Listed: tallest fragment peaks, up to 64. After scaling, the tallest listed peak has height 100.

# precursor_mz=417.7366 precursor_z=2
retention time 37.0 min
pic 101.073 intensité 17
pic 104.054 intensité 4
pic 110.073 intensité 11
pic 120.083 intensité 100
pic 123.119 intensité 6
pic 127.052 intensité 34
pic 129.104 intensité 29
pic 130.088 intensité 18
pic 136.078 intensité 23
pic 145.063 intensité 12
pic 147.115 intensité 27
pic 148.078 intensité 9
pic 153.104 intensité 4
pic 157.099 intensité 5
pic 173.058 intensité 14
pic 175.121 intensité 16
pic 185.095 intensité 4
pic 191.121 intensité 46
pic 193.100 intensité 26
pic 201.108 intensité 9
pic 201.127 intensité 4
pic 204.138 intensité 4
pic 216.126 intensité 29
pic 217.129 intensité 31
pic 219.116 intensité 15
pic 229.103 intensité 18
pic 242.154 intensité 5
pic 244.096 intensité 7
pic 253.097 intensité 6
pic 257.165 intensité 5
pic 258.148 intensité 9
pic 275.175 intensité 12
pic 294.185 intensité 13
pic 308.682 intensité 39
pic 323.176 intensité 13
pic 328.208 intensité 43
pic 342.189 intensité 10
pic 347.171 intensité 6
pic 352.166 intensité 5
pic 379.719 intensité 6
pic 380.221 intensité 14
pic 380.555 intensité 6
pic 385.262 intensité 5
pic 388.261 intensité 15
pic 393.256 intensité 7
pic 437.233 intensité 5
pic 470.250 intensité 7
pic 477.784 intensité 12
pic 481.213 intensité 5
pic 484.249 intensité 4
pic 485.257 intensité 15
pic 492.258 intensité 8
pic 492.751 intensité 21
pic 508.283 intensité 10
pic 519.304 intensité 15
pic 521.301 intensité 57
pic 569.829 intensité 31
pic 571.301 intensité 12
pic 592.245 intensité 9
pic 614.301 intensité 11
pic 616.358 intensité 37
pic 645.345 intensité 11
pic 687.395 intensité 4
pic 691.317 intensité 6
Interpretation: FAPMIQK
Certainty: 99%
Modified residues: none | Monoisotopic mass: 833.4469 Da | Order not shown by the fragments: none
Peak assignments:
* 147.12 = y1+
* 275.18 = y2+
* 388.26 = y3+
* 519.30 = y4+
* 616.36 = y5+
* 308.68 = y5++
* 687.40 = y6+
* 219.12 = b2+
* 129.10 = y1-H2O+
* 130.09 = y1-NH3+
* 257.17 = y2-H2O+
* 258.15 = y2-NH3+
* 201.11 = b2-H2O+
* 191.12 = a2+
* 342.19 = int PMI
* 470.25 = int PMIQ
* 101.07 = immonium Q
* 104.05 = immonium M
* 120.08 = immonium F

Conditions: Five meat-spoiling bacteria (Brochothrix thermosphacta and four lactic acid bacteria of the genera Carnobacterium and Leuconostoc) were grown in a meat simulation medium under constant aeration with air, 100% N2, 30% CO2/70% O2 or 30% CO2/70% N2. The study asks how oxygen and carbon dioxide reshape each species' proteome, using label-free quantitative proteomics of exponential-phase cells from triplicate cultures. Sample conditions: material: bacterial cells; medium: meat simulation medium; time: exponential growth phase. For digestion, trypsin was used. Instrument used: Q Exactive HF-X. Fragmentation used: HCD.